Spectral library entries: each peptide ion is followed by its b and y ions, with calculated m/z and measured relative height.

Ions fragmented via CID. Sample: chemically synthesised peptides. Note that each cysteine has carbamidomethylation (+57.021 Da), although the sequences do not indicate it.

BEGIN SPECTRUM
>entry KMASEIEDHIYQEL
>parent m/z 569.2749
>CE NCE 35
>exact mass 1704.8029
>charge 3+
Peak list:
261.145(3%) <y2>
389.203(3%) <y3>
521.237(2%) <b9++>
547.254(2%) <b5>
552.266(4%) <y4>
577.779(5%) <b10++>
659.311(27%) <b11++>
660.339(7%) <b6>
723.841(75%) <y12++>
787.861(100%) <b13++>
END SPECTRUM

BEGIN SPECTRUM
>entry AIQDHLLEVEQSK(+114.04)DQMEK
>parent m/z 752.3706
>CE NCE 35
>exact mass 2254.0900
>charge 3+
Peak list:
268.131(4%) <y4++>
276.155(16%) <y2>
283.140(7%) <b5++>
313.187(12%) <b3>
325.644(16%) <y5++>
339.682(7%) <b6++>
396.224(10%) <b7++>
407.196(22%) <y3>
428.214(13%) <b4>
446.713(34%) <y6++>
460.745(9%) <b8++>
490.229(28%) <y7++>
510.280(23%) <b9++>
535.254(42%) <y4>
554.259(16%) <y8++>
565.273(24%) <b5>
574.801(24%) <b10++>
618.780(27%) <y9++>
638.830(21%) <b11++>
650.281(82%) <y5>
668.314(38%) <y10++>
678.357(49%) <b6>
682.346(26%) <b12++>
732.835(45%) <y11++>
789.377(32%) <y12++>
791.441(48%) <b7>
803.415(21%) <b13++>
845.919(28%) <y13++>
860.929(45%) <b14++>
892.419(59%) <y6>
914.449(30%) <y14++>
920.484(91%) <b8>
924.958(36%) <b15++>
971.962(63%) <y15++>
979.451(85%) <y7>
990.478(80%) <b16++>
1019.552(100%) <b9>
1035.992(62%) <y16++>
1055.000(45%) <b17++>
1092.534(9%) <y17++>
1107.510(26%) <y8>
1148.595(60%) <b10>
1236.552(18%) <y9>
1276.653(19%) <b11>
1335.621(3%) <y10>
1363.685(5%) <b12>
1464.663(2%) <y11>
END SPECTRUM

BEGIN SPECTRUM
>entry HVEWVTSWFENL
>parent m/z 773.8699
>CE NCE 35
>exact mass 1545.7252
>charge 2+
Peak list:
246.145(8%) <y2>
366.177(6%) <b3>
375.187(9%) <y3>
513.246(6%) <b8++>
522.256(52%) <y4>
552.257(14%) <b4>
586.780(17%) <b9++>
651.325(94%) <b5>
708.335(93%) <y5>
752.373(73%) <b6>
795.367(23%) <y6>
839.405(36%) <b7>
896.415(43%) <y7>
995.483(12%) <y8>
1025.484(100%) <b8>
1172.552(40%) <b9>
1181.563(6%) <y9>
1301.595(34%) <b10>
1415.638(3%) <b11>
END SPECTRUM

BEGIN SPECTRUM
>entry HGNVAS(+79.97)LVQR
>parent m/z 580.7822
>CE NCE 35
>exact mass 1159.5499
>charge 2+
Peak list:
175.119(62%) <y1>
195.088(62%) <b2>
240.122(10%) <b5++>
303.178(39%) <y2>
309.131(41%) <b3>
323.621(4%) <b6++>
341.668(8%) <y5++>
377.186(17%) <y6++>
380.163(34%) <b7++>
402.246(45%) <y3>
408.199(83%) <b4>
426.721(25%) <y7++>
429.697(14%) <b8++>
479.236(45%) <b5>
483.742(66%) <y8++>
493.726(58%) <b9++>
512.253(15%) <y9++>
515.330(100%) <y4>
646.234(13%) <b6>
682.328(37%) <y5>
753.365(38%) <y6>
759.319(18%) <b7>
852.434(21%) <y7>
858.387(18%) <b8>
966.477(24%) <y8>
986.445(41%) <b9>
1023.498(25%) <y9>
END SPECTRUM

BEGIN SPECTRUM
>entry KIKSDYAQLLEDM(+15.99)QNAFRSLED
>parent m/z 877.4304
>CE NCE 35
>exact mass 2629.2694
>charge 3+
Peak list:
376.171(2%) <y3>
403.724(1%) <b7++>
457.313(3%) <b4>
463.203(1%) <y4>
476.230(1%) <y8++>
524.295(4%) <b9++>
540.259(2%) <y9++>
572.340(4%) <b5>
580.837(4%) <b10++>
613.777(5%) <y10++>
619.305(9%) <y5>
645.359(7%) <b11++>
671.291(3%) <y11++>
702.872(6%) <b12++>
735.404(5%) <b6>
766.373(12%) <y6>
776.390(8%) <b13++>
792.354(14%) <y13++>
806.441(6%) <b7>
837.410(13%) <y7>
840.419(18%) <b14++>
848.896(100%) <y14++>
897.441(5%) <b15++>
912.925(3%) <y15++>
932.959(13%) <b16++>
934.499(6%) <b8>
948.444(2%) <y16++>
951.453(5%) <y8>
1006.493(14%) <b17++>
1029.975(3%) <y17++>
1047.583(4%) <b9>
1079.512(4%) <y9>
1084.544(23%) <b18++>
1087.489(3%) <y18++>
1128.060(5%) <b19++>
1131.005(1%) <y19++>
1160.667(5%) <b10>
1184.602(37%) <b20++>
1195.052(4%) <y20++>
1226.547(4%) <y10>
1249.123(3%) <b21++>
1251.594(2%) <y21++>
1289.710(2%) <b11>
1341.574(2%) <y11>
1404.737(2%) <b12>
1470.617(3%) <y12>
END SPECTRUM

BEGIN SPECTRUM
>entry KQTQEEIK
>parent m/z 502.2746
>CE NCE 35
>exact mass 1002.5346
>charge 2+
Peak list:
147.113(13%) <y1>
243.637(3%) <b4++>
257.161(2%) <b2>
260.197(13%) <y2>
308.158(1%) <b5++>
358.208(2%) <b3>
372.680(6%) <b6++>
374.198(17%) <y6++>
389.239(1%) <y3>
429.222(2%) <b7++>
438.227(1%) <y7++>
486.267(3%) <b4>
744.352(63%) <b6>
857.436(100%) <b7>
875.447(13%) <y7>
END SPECTRUM

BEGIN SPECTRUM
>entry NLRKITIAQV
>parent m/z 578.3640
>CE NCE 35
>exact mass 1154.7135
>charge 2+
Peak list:
228.134(18%) <b2>
246.145(8%) <y2>
313.211(5%) <b5++>
317.182(10%) <y3>
384.235(5%) <b3>
386.750(2%) <y7++>
420.277(4%) <b7++>
430.266(4%) <y4>
455.795(14%) <b8++>
464.801(18%) <y8++>
512.330(19%) <b4>
519.825(100%) <b9++>
521.343(8%) <y9++>
531.314(15%) <y5>
625.414(27%) <b5>
644.398(6%) <y6>
726.462(15%) <b6>
772.493(4%) <y7>
839.546(57%) <b7>
910.583(45%) <b8>
928.594(2%) <y8>
1038.642(9%) <b9>
END SPECTRUM

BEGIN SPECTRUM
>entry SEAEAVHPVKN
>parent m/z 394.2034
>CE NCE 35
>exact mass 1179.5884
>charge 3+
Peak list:
217.082(30%) <b2>
288.119(3%) <b3>
297.672(2%) <y5++>
347.206(2%) <y6++>
362.667(1%) <b7++>
382.724(11%) <y7++>
417.162(1%) <b4>
447.246(12%) <y8++>
457.277(3%) <y4>
482.764(100%) <y9++>
547.285(2%) <y10++>
END SPECTRUM